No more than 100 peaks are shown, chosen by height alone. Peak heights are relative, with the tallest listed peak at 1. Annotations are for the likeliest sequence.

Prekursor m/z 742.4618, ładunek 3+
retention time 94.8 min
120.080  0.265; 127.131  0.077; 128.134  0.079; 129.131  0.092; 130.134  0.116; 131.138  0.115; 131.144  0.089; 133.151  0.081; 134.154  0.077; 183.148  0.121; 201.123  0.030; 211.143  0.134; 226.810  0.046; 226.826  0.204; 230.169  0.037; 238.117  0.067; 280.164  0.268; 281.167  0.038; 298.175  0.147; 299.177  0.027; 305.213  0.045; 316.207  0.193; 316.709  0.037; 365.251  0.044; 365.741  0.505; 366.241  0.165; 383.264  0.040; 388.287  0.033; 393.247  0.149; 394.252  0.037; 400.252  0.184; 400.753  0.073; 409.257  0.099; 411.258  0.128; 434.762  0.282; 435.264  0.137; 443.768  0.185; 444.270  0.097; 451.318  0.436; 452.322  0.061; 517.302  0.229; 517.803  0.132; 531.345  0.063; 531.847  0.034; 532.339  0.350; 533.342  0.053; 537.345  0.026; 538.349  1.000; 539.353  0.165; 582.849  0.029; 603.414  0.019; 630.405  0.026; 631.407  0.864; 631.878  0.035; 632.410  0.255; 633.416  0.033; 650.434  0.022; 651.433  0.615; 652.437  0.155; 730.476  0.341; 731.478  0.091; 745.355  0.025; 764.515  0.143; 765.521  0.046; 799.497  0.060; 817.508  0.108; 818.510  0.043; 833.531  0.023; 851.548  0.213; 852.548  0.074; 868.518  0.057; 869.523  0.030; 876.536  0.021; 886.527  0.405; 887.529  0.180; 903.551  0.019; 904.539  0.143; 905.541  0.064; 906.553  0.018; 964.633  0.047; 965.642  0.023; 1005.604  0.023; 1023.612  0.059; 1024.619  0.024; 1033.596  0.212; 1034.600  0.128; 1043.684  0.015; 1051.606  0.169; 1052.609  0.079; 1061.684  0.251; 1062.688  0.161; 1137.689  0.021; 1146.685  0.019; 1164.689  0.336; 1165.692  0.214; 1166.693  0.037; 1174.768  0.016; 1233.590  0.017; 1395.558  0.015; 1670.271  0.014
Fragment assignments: 451.318 = y1, 538.349 = y2, 651.433 = y3, 764.515 = y4, 851.548 = y5, 964.633 = y6, 1061.684 = y7, 531.345 = y7(2+), 1174.768 = y8, 532.339 = b3, 631.407 = b4, 730.476 = b5, 817.508 = b6, 904.539 = b7, 1051.606 = b8, 1164.689 = b9, 833.531 = y5-18, 799.497 = b6-18, 886.527 = b7-18, 1033.596 = b8-18, 1146.685 = b9-18, 603.414 = a4, 1023.612 = a8, 183.148 = int(LP-28), 201.123 = int(LS), 211.143 = int(LP), 280.164 = int(PLS-18), 298.175 = int(PLS), 411.258 = int(LPLS), 120.080 = imm F, 305.213 = cleaved tag, 127.131 = reporter, 128.134 = reporter, 129.131 = reporter, 130.134 = reporter, 131.138 = reporter, 131.144 = reporter, 133.151 = reporter, 134.154 = reporter, 281.167 = int(PLS-18) iso1, 299.177 = int(PLS) iso1, 452.322 = y1 iso1, 531.847 = y7(2+) iso1, 533.342 = b3 iso1, 539.353 = y2 iso1, 632.410 = b4 iso1, 633.416 = b4 iso2, 652.437 = y3 iso1, 731.478 = b5 iso1, 765.521 = y4 iso1, 818.510 = b6 iso1, 852.548 = y5 iso1, 887.529 = b7-18 iso1, 905.541 = b7 iso1, 965.642 = y6 iso1, 1024.619 = a8 iso1, 1034.600 = b8-18 iso1, 1052.609 = b8 iso1, 1062.688 = y7 iso1, 1165.692 = b9 iso1, 1166.693 = b9 iso2
Hits:
  [+304.2071]-GAVVVSSFLPLSLISK[+304.2071]	0.99
Modified residues: a TMTpro tag on the N-terminus and a TMTpro tag on K16
Calculated mass: 2224.3692 Da
Precursor mass error: -2.5 ppm
Explained intensity: 74%
From protein: histidine kinase (ntrY, Q6MIW0)
Position in protein: 264-279
Protein's organism: Bdellovibrio bacteriovorus

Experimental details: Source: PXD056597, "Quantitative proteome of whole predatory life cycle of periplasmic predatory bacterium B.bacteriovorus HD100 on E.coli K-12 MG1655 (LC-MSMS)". Origin (species): Bdellovibrio bacteriovorus HD100. Conditions of this sample: strain: HD100 and K-12 MG1655; material: cell pellet; genotype: wild type; medium: Ca/HEPES buffer. Peptides were produced with trypsin as the protease. Instrument: Orbitrap Fusion Lumos.